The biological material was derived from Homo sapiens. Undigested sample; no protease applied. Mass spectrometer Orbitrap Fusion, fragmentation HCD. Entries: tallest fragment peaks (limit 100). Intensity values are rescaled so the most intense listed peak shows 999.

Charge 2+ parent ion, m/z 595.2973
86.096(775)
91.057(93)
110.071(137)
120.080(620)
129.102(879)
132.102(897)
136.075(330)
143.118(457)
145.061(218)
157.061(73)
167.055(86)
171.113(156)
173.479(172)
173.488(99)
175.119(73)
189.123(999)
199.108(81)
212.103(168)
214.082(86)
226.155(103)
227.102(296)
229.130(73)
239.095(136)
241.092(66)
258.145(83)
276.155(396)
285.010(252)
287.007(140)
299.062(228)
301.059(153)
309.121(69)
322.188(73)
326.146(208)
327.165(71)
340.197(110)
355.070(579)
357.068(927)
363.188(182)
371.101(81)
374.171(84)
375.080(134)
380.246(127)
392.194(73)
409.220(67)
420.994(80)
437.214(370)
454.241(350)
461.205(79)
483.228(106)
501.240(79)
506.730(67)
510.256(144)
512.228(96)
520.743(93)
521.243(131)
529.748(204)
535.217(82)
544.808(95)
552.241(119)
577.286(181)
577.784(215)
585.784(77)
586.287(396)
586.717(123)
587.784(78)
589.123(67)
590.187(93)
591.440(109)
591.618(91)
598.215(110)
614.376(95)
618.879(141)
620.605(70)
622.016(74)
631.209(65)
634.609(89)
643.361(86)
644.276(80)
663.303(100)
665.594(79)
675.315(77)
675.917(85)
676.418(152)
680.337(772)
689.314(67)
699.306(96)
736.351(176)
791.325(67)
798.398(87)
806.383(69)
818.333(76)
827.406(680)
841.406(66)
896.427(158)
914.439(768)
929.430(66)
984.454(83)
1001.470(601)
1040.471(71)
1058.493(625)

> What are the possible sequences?
KPNNPEFSSGL
Certainty: very high, 99%

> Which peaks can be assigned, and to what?
L/I immonium 86.096, F immonium 120.080, y1 132.102, int. SG 145.061, y2-H2O 171.113, y2 189.123, int. PE-CO 199.108, int. PN 212.103, b2 226.155, int. PE 227.102, y3-H2O 258.145, y3 276.155, b3-H2O 322.188, int. PNN 326.146, b3 340.197, y4 363.188, int. PEF 374.171, b4-NH3 437.214, b4 454.241, int. PEFS 461.205, b9^2 501.240, y5 510.256, b10-H2O^2 520.743, b10^2 529.748, int. PNNPE 552.241, prec-H2O^2 586.287, b6 680.337, int. PNNPEF 699.306, y7 736.351, b7 827.406, b8-H2O 896.427, b8 914.439, b9 1001.470, b10-H2O 1040.471, b10 1058.493

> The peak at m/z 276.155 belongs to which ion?
The ion observed at m/z 276.155 is y3. It represents the last 3 residues (SGL), charge 1+.